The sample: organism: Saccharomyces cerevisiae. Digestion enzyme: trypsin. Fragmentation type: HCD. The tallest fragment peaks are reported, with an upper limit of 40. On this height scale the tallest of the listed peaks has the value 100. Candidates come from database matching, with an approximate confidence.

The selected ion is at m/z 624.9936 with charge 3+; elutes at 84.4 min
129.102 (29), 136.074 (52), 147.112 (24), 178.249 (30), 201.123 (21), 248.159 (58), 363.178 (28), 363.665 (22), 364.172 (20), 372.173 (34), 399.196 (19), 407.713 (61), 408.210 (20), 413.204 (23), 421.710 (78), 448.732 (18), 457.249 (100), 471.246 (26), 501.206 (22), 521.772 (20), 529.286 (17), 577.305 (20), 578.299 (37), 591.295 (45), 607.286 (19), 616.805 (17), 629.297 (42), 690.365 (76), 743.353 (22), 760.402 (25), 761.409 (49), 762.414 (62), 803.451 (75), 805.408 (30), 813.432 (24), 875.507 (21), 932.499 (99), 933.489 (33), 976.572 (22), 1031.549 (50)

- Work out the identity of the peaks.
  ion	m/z
y1 +K	147.112
y2 +T	248.159
y5 +VED	591.295
y6 +V	690.365
y7 +I	803.451
y8 +E	932.499
y9 +V	1031.549
b4	501.206
b5 +K	629.297
b6 +N	743.353
b6++	372.173
b7++ +V	421.710
b8++ +V	471.246
y1-H2O	129.102
b6-NH3++	363.665

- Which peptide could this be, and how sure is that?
  1. RNDDKNVVEIVVEDTK	very strong

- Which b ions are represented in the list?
  b4, b5, b6, b7 and b8.